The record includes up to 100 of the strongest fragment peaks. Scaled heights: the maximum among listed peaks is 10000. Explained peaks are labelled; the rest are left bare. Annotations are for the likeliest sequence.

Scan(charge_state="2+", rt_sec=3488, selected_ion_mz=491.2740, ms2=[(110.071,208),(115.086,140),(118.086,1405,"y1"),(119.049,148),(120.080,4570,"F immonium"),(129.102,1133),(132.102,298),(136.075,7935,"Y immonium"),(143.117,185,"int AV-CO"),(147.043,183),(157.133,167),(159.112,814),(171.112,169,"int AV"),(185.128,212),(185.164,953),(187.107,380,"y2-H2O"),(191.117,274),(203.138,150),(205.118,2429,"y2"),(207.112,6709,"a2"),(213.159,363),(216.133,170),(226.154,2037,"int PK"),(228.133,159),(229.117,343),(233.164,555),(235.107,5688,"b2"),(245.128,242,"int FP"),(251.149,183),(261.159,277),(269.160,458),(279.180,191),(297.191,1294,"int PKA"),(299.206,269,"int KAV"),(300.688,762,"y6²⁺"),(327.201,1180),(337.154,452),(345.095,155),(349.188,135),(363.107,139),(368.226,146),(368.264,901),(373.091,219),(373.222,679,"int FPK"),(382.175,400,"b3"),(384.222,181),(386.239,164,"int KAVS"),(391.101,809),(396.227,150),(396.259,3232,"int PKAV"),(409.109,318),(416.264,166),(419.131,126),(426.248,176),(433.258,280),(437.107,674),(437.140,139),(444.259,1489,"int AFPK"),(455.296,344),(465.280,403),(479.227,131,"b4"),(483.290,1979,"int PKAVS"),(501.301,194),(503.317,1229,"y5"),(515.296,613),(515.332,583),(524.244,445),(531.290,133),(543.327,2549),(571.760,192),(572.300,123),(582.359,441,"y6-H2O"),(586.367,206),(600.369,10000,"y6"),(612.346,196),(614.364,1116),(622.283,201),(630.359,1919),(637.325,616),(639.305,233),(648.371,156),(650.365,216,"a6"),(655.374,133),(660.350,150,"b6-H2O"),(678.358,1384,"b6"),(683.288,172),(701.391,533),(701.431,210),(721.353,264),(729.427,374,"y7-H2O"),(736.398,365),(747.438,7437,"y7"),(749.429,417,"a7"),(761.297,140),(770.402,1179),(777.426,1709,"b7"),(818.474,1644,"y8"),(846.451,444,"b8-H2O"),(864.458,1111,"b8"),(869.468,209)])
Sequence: YAFPKAVSV
Estimated confidence: almost certain, 99%
Mods: none | Chemical formula: C48H72N10O12 | Precursor mass error: +0.3 ppm | Explained intensity: 72% | Cleavages seen: 7 of 8 | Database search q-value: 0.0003 | Source protein: Monocarboxylate transporter 4 (SLC16A3, O15427) | Protein positions: 36-44 | Observed mass: 980.533 Da | Residues the ladder does not order: K5-A6

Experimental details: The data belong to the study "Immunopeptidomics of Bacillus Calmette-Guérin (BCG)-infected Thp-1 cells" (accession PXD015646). Recorded for this sample: organism: Homo sapiens infected with Mycobacterium bovis BCG; strain: THP-1; material: macrophage-like cells (PMA-differentiated); treatment: infection with BCG-GFP; extract: HLA class I-bound peptides (W6/32 immunoprecipitation); fraction: pooled odd HPLC fractions. Digestion enzyme: none used. The instrument was Orbitrap Fusion Lumos.